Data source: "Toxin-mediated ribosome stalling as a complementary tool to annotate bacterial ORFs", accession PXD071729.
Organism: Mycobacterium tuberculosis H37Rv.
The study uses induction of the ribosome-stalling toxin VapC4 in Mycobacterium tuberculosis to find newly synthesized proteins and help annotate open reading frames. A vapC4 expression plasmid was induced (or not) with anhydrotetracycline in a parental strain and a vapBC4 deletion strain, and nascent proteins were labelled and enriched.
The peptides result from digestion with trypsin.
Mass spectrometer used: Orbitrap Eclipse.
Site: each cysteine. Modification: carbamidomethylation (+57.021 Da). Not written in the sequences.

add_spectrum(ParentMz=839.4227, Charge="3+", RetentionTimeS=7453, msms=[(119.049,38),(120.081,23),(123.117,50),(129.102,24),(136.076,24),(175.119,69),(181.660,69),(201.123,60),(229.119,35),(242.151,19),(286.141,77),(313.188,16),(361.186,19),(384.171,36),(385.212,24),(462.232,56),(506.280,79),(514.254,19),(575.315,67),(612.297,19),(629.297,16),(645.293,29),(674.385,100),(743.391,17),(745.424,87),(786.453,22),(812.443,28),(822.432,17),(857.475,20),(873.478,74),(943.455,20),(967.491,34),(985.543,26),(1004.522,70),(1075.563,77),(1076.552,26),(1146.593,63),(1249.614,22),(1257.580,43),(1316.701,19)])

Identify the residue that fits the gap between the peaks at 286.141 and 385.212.
The interval measures 99.071 and matches valine (V), residue mass 99.068.

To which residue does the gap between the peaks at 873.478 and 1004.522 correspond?
Gap of 131.044 observed, consistent with residue mass 131.040 for methionine (M).

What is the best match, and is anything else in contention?
DLGVEMINAEQGLAAMQAVLTADR - very high

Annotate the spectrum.
y1	175.119
a2	201.123
b2	229.119
GLA internal	242.151
b3	286.141
GLAA internal	313.188
y3	361.186
b4	385.212
y4	462.232
b5	514.254
y5	575.315
b6	645.293
y6	674.385
y7	745.424
y8	873.478
b9	943.455
y9	1004.522
y10	1075.563
y11	1146.593
b12	1257.580
y13	1316.701
Likely co-fragmented peptide: RGIPDEAIDPGGALLLEPGTLATLGAAAGDLVGVR, charge 4, m/z 839.71; its peaks: y8 786.453, b9 967.491, y11 985.543, b13 1249.614